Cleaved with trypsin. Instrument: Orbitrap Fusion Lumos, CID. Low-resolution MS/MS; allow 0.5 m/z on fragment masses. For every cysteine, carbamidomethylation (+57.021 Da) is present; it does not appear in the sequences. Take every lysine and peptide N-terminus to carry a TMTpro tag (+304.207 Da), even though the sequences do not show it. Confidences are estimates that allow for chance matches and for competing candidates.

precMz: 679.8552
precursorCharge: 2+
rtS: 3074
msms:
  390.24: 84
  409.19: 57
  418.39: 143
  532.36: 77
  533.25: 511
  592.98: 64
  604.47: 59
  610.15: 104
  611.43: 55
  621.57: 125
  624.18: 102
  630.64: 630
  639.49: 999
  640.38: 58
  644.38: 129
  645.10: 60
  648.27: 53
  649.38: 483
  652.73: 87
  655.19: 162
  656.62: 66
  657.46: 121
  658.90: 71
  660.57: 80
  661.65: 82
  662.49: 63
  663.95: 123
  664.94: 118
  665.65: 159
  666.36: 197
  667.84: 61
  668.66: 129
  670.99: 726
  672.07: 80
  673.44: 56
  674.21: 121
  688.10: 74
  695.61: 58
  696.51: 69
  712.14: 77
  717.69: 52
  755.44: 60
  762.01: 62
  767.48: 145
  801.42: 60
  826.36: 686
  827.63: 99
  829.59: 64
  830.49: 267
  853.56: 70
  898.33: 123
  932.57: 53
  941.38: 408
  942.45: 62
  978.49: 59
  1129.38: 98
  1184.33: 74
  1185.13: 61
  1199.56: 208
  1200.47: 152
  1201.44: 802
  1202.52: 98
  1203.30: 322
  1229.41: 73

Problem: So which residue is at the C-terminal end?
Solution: R, that is, arginine.

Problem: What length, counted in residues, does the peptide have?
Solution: Peptide length = 9 residues.

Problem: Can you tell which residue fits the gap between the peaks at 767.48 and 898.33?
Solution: Gap of 130.85 observed, consistent with residue mass 131.04 for methionine (M).

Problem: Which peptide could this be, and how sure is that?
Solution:
1) IDAYMAQSR, 99%

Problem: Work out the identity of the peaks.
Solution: 390.24 y3 or a1 | 418.39 b1 | 533.25 b2 | 604.47 b3 | 670.99 prec-H2O++ | 755.44 y6 | 767.48 b4 | 826.36 y7 | 898.33 b5 | 941.38 y8 | 942.45 y8 isotope

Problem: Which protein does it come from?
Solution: Band 3 anion transport protein (SLC4A1, P02730), residues 296 to 304.